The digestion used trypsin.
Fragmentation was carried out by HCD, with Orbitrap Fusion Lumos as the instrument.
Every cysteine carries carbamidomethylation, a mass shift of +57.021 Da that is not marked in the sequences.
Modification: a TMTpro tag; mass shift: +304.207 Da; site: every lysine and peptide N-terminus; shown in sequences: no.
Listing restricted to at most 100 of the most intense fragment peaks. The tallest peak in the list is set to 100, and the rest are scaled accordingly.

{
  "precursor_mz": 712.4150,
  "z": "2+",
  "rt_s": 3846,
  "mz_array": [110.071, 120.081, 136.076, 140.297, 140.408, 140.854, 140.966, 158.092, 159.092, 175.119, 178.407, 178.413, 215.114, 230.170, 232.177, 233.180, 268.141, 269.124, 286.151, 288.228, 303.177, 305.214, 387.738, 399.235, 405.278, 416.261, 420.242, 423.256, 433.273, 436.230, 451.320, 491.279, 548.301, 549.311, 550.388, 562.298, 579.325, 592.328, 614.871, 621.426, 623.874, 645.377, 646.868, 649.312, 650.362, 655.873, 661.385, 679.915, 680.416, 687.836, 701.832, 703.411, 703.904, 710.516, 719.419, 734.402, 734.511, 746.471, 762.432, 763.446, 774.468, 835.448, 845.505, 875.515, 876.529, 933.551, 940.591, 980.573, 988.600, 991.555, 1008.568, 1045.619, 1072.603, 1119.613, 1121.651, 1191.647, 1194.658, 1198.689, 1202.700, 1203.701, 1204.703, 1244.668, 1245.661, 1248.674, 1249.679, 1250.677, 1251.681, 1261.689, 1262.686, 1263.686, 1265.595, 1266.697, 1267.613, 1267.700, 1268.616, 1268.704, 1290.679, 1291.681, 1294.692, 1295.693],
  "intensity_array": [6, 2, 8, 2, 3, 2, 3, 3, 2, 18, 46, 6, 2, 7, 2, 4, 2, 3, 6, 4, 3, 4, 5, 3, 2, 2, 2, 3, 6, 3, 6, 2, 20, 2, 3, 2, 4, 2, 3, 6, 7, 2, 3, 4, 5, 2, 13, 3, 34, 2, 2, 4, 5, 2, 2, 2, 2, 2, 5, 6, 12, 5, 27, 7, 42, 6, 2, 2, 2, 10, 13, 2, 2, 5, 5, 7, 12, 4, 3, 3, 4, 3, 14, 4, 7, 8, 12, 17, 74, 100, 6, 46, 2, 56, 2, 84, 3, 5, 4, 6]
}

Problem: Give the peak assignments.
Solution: [(876.529, "y7"), (845.505, "b5"), (548.301, "b2"), (175.119, "y1"), (661.385, "b3"), (1008.568, "b6"), (774.468, "b4"), (991.555, "y8"), (136.076, "imm(Y)"), (286.151, "y2-NH3"), (433.273, "b1"), (763.446, "y6"), (1121.651, "b7"), (650.362, "y5"), (703.904, "parent-NH3++"), (703.411, "parent-H2O++"), (579.325, "y4"), (305.214, "cleaved tag"), (158.092, "y1-NH3"), (399.235, "y3-NH3"), (303.177, "y2"), (416.261, "y3"), (980.573, "a6"), (562.298, "y4-NH3"), (405.278, "a1"), (746.471, "a4")]

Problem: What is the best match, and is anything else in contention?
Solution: QDLLAYLQR, very strong
Apparently also in the isolation window: SLTNDWEDHLAVK/3 at m/z 712.73, with y1 451.320, y2 550.388, y3 621.426, y4 734.511, b5 835.448, b8 1265.595